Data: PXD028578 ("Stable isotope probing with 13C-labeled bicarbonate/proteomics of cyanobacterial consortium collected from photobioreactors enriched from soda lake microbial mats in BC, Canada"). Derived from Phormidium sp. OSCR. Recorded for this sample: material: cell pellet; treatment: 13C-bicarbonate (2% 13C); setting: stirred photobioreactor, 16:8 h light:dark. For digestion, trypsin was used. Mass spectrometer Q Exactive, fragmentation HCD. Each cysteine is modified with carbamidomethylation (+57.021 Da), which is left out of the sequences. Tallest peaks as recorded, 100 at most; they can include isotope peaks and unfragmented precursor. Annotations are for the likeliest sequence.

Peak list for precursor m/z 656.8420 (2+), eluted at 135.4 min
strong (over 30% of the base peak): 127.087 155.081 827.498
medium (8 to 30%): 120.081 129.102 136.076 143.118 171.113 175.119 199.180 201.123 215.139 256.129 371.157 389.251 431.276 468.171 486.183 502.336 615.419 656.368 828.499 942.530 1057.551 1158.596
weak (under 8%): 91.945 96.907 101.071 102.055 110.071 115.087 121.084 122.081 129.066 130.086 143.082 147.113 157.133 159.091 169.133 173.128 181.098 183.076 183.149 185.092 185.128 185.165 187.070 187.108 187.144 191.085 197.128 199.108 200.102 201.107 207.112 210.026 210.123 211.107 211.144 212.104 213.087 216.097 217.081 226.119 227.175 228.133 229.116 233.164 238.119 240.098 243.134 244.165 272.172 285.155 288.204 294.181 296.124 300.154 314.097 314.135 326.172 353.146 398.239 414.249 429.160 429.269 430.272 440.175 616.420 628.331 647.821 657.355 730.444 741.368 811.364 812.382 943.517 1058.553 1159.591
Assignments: 175.119 y1 +R | 288.204 y2 +L | 730.444 y6 | 827.498 y7 +P | 414.249 y7^2 | 942.530 y8 +D | 1057.551 y9 +D | 1158.596 y10 +T | 628.331 y11^2 +P | 155.081 b2 +GP | 256.129 b3 +T | 371.157 b4 +D | 486.183 b5 +D | 238.119 b3-H2O | 353.146 b4-H2O | 468.171 b5-H2O | 127.087 a2 | 228.133 a3 | 171.113 internal PT-CO | 173.128 internal LS-CO | 181.098 internal PT-H2O | 185.092 internal DP-CO | 199.108 internal PT | 199.180 internal IL-CO | 201.123 internal LS | 213.087 internal DP | 215.139 internal EI-CO | 217.081 internal TD | 227.175 internal IL | 243.134 internal EI | 296.124 internal PTD-H2O | 314.135 internal PTD | 429.160 internal PTDD | 102.055 imm(E) | 828.499 y7 iso1 | 1058.553 y9 iso1 | 1159.591 y10 iso1
Rank 1: GPTDDPEILSLR
Conf.: 0.99
Alternatives: -
Mods: none | Molecular formula: C56H93N15O21 | Theoretical neutral mass: 1311.6670 Da | Mass error: +1.8 ppm | Explained intensity: 56% | Cleavages seen: 8 of 11 | Neutral mass: 1311.669 Da